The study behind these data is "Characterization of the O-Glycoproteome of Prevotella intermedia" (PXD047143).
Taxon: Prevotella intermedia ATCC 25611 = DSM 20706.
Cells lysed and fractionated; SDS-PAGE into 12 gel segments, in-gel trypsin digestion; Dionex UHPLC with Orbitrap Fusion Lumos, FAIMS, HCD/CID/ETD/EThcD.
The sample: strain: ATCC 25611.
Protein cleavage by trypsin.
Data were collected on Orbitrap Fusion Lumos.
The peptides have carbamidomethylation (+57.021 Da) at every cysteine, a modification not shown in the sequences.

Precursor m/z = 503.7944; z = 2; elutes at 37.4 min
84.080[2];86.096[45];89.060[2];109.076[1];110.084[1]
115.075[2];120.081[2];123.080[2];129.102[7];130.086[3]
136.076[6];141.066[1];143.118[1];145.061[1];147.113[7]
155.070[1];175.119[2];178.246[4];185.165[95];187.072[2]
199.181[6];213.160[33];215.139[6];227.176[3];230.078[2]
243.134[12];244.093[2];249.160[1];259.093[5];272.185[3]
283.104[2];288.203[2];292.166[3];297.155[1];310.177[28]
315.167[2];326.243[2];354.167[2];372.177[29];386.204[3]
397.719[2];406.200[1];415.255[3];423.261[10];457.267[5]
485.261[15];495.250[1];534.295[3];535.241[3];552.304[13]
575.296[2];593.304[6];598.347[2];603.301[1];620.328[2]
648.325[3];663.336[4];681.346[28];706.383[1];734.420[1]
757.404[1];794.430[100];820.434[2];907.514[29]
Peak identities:
- 84.080: imm. K-NH3
- 86.096: imm. L/I
- 129.102: y1-H2O
- 130.086: y1-NH3
- 136.076: imm. Y
- 147.113: y1
- 185.165: a2
- 199.181: int(LL-CO)
- 213.160: b2
- 215.139: int(LE-CO)
- 227.176: int(LL)
- 243.134: int(LE)
- 259.093: int(EE)
- 292.166: y2-H2O
- 310.177: y2
- 326.243: b3
- 354.167: int(LEE-H2O)
- 372.177: int(LEE)
- 397.719: y6²⁺
- 406.200: int(EIY)
- 423.261: y3
- 485.261: int(LLEE)
- 534.295: y4-H2O
- 535.241: int(EEIY)
- 552.304: y4
- 663.336: y5-H2O
- 681.346: y5
- 794.430: y6
- 907.514: y7
First choice: VLLEEIYK
Confidence in the match: 99%
Runners-up: none close
Modified residues: none; Matched intensity: 87%; Backbone bonds with an ion: 7 of 7; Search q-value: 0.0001